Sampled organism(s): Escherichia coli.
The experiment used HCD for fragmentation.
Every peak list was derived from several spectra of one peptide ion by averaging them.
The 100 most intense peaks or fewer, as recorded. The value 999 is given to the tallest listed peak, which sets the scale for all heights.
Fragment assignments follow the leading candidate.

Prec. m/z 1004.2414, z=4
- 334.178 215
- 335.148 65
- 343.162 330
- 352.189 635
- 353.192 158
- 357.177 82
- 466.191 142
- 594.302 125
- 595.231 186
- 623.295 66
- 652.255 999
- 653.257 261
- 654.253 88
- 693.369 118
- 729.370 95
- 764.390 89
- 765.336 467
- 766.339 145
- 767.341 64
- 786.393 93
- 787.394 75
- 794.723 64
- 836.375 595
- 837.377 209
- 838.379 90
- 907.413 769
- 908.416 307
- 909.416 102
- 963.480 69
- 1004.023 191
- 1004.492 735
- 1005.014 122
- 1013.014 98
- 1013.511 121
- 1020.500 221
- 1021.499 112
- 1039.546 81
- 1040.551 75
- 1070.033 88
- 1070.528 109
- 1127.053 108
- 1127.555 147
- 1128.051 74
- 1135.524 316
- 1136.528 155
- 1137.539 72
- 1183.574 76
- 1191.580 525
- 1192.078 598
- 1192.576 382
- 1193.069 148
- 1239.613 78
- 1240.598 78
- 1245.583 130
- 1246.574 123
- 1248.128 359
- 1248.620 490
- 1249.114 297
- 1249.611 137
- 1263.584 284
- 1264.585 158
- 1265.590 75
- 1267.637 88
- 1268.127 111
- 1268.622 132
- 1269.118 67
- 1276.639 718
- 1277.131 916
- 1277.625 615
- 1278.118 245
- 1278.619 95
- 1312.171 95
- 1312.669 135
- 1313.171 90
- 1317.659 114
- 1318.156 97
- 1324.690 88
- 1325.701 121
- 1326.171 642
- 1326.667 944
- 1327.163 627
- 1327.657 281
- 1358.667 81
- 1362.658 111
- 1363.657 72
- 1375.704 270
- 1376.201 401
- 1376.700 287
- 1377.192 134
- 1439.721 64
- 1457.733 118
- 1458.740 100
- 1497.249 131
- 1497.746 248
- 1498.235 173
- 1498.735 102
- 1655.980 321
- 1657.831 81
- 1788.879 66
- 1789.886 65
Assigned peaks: 335.148 y2, 343.162 int VQD, 357.177 int QDI, 466.191 y3, 595.231 y4, 623.295 b11 2+, 652.255 y5, 653.257 y5 M+1, 654.253 y5 M+2, 729.370 b13 2+, 765.336 y6, 766.339 y6 M+1, 767.341 y6 M+2, 836.375 y7, 837.377 y7 M+1, 838.379 y7 M+2, 907.413 y8, 908.416 y8 M+1, 909.416 y8 M+2, 963.480 b17 2+, 1013.014 b18 2+, 1013.511 b18 2+ M+1, 1020.500 y9, 1021.499 y9 M+1, 1070.033 b19 2+, 1070.528 b19 2+ M+1, 1135.524 y10, 1136.528 y10 M+1, 1137.539 y10 M+2, 1239.613 b22-H2O 2+, 1245.583 b11, 1246.574 b11 M+1, 1263.584 y11, 1264.585 y11 M+1, 1265.590 y11 M+2, 1317.659 b24-H2O 2+, 1318.156 b24-H2O 2+ M+1, 1358.667 b12, 1362.658 y12, 1363.657 y12 M+1, 1439.721 b13-H2O, 1457.733 b13, 1458.740 b13 M+1, 1657.831 b15, 1788.879 b16, 1789.886 b16 M+1
Peptide: ELEAAMRDDTILVSIMHVNN[+0.9840]EIGVVQDIAAIGEMC[+57.0215]R
Conf.: weak, 55%
Next best: ELEAAMRDDTILVSIMHVNNEIGVVQ[+0.9840]DIAAIGEMC[+57.0215]R [very weak, 30%]; ELEAAMRDDTILVSIMHVN[+0.9840]NEIGVVQDIAAIGEMC[+57.0215]R [very weak, 15%]
From protein: Cysteine desulfurase IscS (iscS, P0A6B7); Location: 136-171